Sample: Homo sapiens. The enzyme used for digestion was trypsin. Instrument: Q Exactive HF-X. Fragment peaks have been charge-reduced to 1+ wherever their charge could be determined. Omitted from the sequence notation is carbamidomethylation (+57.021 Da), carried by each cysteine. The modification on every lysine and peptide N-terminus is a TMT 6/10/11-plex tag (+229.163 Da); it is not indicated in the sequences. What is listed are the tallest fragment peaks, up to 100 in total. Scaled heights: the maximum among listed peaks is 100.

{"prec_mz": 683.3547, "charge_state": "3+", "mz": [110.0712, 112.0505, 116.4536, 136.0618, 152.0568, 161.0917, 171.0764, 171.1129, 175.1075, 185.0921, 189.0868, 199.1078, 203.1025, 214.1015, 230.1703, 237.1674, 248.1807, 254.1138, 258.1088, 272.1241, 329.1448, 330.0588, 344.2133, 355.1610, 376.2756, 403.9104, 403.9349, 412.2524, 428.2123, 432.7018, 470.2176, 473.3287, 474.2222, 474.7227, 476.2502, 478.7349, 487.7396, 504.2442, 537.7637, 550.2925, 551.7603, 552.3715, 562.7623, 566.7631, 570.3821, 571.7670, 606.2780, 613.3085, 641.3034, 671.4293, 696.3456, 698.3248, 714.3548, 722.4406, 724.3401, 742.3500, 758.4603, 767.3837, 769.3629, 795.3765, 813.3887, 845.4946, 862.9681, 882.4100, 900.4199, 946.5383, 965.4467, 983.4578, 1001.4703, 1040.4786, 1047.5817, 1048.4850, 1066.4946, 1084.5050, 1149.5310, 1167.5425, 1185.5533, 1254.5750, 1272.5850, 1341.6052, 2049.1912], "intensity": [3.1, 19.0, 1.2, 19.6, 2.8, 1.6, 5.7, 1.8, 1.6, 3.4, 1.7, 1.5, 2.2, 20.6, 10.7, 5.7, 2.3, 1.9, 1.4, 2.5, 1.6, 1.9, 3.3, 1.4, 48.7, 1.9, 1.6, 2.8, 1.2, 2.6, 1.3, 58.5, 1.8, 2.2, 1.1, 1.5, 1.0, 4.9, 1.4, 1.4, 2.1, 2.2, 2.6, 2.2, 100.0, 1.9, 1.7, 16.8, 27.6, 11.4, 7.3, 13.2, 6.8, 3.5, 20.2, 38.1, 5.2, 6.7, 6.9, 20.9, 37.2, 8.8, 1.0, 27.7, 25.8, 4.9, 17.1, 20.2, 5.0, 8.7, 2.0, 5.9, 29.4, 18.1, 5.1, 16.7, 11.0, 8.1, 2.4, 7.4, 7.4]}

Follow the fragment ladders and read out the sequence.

The uncharged mass of the precursor at m/z 683.3547 (3+) is 2047.042 Da.

y series, C-terminal residue first, counted from water plus a proton (19.018):
y1 376.2756: +357.2578 = K(+229.16)
y2 473.3287: +97.0531 = P
y3 570.3821: +97.0534 = P
y4 671.4293: +101.0472 = T
y5 758.4603: +87.0310 = S
y6 845.4946: +87.0343 = S
y7 946.5383: +101.0437 = T
y8 1047.5817: +101.0434 = T
Final y -> MH+: 1000.47 = a gap that this step does not resolve

Starting from a proton (1.007), the b series reads from the N-terminus:
b1 344.2133: +343.2060 = N with the terminal +229.16
b2 504.2442: +160.0309 = C(+57.02)
b3 641.3034: +137.0592 = H
b4 742.3500: +101.0466 = T
b5 813.3887: +71.0387 = A
b6 900.4199: +87.0312 = S
b7 1001.4703: +101.0504 = T

Record: peptide NCHTASTTTSSTPPK, matched; mass 2047.041 Da, calculated.

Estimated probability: 0.99
Fragment matches: 110.0712 = immonium H, 161.0917 = internal ST-CO, 171.0764 = internal ST-H2O, 171.1129 = internal TP-CO, 175.1075 = internal TT-CO, 185.0921 = internal TT-H2O, 189.0868 = internal ST, 199.1078 = internal TP, 203.1025 = internal TT, 230.1703 = intact tag, 237.1674 = y2^2+, 344.2133 = b1, 376.2756 = y1, 473.3287 = y2, 476.2502 = a2, 504.2442 = b2, 551.7603 = b8^2+, 552.3715 = y3-H2O, 570.3821 = y3, 613.3085 = a3, 641.3034 = b3, 671.4293 = y4, 714.3548 = a4, 724.3401 = b4-H2O, 742.3500 = b4, 758.4603 = y5, 795.3765 = b5-H2O, 813.3887 = b5, 845.4946 = y6, 882.4100 = b6-H2O, 900.4199 = b6, 946.5383 = y7, 983.4578 = b7-H2O, 1001.4703 = b7, 1047.5817 = y8, 1084.5050 = b8-H2O, 1185.5533 = b9-H2O, 1272.5850 = b10-H2O